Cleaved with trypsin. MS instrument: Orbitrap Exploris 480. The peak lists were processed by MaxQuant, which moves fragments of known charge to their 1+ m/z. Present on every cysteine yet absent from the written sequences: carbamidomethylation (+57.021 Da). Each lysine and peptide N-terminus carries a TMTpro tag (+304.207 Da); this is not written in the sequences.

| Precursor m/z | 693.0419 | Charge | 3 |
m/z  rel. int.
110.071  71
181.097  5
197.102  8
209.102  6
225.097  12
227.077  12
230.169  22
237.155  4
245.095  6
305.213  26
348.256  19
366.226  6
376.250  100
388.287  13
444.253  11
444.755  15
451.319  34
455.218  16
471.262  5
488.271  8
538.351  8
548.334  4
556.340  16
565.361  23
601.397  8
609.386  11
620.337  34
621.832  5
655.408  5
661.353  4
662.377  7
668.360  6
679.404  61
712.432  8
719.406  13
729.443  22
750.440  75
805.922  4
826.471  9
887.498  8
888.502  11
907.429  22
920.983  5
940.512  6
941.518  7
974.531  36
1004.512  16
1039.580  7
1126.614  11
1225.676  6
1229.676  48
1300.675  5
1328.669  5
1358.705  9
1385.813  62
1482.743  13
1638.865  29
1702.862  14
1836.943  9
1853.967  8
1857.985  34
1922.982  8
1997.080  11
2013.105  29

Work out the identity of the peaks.
451.319	y1+ +K
565.361	y2+ +N
679.404	y3+ +N
750.440	y4+ +A
887.498	y5+ +H
444.253	y5++
974.531	y6+ +S
1358.705	y10+
376.250	b1+ +A
620.337	b3+ +PM[Oxidation]
719.406	b4+ +V
1004.512	b7+ +GNN
548.334	y2-NH3+
662.377	y3-NH3+
556.340	b3-CH4SO+
655.408	b4-CH4SO+
712.432	b5-CH4SO+
826.471	b6-CH4SO+
940.512	b7-CH4SO+
1039.580	b8-CH4SO+
1126.614	b9-CH4SO+
348.256	a1+
197.102	internal SH-CO
209.102	internal HA
225.097	internal SH
245.095	internal PM[Oxidation]
110.071	immonium H
305.213	whole tag

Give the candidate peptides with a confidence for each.
APM[Oxidation]VGNNVSHANNK [near certain]